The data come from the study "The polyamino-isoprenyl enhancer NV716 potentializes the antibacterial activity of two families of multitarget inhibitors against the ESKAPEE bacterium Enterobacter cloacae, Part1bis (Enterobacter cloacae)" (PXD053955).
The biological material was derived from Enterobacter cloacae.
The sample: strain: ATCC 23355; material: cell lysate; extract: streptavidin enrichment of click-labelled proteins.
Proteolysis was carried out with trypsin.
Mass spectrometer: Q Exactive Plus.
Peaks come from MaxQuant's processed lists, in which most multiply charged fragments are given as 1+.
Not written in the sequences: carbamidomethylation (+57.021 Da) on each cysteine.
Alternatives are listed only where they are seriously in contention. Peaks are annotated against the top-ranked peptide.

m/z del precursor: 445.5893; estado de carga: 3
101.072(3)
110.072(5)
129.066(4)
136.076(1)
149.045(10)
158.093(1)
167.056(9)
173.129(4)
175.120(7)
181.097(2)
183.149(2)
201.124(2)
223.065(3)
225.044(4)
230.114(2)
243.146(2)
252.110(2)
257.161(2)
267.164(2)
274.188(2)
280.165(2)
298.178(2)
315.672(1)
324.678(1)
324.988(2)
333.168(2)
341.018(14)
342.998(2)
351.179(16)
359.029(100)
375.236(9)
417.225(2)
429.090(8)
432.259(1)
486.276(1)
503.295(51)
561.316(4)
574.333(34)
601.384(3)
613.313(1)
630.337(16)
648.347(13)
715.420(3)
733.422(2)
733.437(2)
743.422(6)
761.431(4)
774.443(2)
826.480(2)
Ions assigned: 175.120 y1 +R | 274.188 y2 +V | 375.236 y3 +T | 503.295 y5 +GA | 574.333 y6 +A | 774.443 y8 +SI | 351.179 b3 +VNH | 561.316 b5 +PI | 648.347 b6 +S | 324.678 b6^2 | 761.431 b7 +I | 158.093 y1-NH3 | 257.161 y2-NH3 | 243.146 y5-H2O^2 | 333.168 b3-H2O | 630.337 b6-H2O | 315.672 b6-H2O^2 | 743.422 b7-H2O | 733.437 a7 | 101.072 int(AG-CO) | 129.066 int(AG) | 173.129 int(IS-CO) | 201.124 int(IS) | 230.114 int(GAT) | 252.110 int(NH) | 280.165 int(PIS-H2O) | 298.178 int(PIS) | 110.072 immonium H
Putative peptide: VNHPISIAGATVR [0.99]
Mods: none | Monoisotopic mass: 1333.7466 Da | Precursor error: -0.4 ppm | Intensity explained: 53% | Cleavages seen: 8 of 12 | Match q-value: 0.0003 | From protein: Putative 4-hydroxy-4-methyl-2-oxoglutarate aldolase (HWQ14_06315, A0A7H8UD24) | Order not shown by the fragments: V1-H3, P4-I5, G9-A10